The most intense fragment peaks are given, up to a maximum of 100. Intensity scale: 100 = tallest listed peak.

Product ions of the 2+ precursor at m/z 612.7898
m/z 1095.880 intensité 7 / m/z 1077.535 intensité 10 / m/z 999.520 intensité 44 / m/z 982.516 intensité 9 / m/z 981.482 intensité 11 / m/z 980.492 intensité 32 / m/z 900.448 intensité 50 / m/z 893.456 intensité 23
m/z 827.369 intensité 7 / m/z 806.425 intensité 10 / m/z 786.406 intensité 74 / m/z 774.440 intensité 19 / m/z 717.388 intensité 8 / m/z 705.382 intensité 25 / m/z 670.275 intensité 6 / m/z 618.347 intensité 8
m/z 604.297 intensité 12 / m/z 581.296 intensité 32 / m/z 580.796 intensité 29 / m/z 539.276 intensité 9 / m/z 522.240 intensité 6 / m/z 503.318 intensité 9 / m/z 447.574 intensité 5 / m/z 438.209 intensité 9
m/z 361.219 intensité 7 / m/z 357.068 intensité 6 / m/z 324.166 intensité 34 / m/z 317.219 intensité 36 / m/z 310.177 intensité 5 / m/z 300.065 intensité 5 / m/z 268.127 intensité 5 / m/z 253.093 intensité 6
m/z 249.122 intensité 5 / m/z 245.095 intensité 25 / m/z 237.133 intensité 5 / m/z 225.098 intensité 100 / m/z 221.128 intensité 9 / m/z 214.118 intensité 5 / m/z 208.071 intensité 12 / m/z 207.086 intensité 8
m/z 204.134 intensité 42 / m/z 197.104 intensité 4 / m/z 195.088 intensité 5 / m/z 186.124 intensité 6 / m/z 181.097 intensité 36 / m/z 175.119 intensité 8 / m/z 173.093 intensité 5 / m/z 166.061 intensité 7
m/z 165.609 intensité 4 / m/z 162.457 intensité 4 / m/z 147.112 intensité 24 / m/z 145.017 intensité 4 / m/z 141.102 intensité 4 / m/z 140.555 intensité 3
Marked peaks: 147.112 -> y1 +K, 204.134 -> y2 +G, 317.219 -> y3 +L, 503.318 -> y5 +SV, 618.347 -> y6 +D, 705.382 -> y7 +S, 806.425 -> y8 +T, 893.456 -> y9 +S, 980.492 -> y10 +S, 1077.535 -> y11 +P, 539.276 -> y11^2, 245.095 -> b2 +M(+15.99)P, 186.124 -> y2-H2O, 181.097 -> b2-CH4SO, 268.127 -> b3-CH4SO, 580.796 -> precursor-CH4SO^2, 581.296 -> precursor-CH4SO^2+i
Possible identities:
  M(+15.99)PSSTSDSVLGK - 0.99
PTMs: oxidation on M1; Elemental formula: C49H85N13O21S; Matched intensity: 41%; Bonds covered: 10 of 11; Order not fixed by the main ion series: S8-V9

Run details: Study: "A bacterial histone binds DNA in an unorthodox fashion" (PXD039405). Sample conditions: organism: Bdellovibrio bacteriovorus; material: cells; extract: whole cell extract; method: Q Exactive, HCD, 120 min gradient. The proteins underwent trypsin digestion. Ions fragmented via HCD.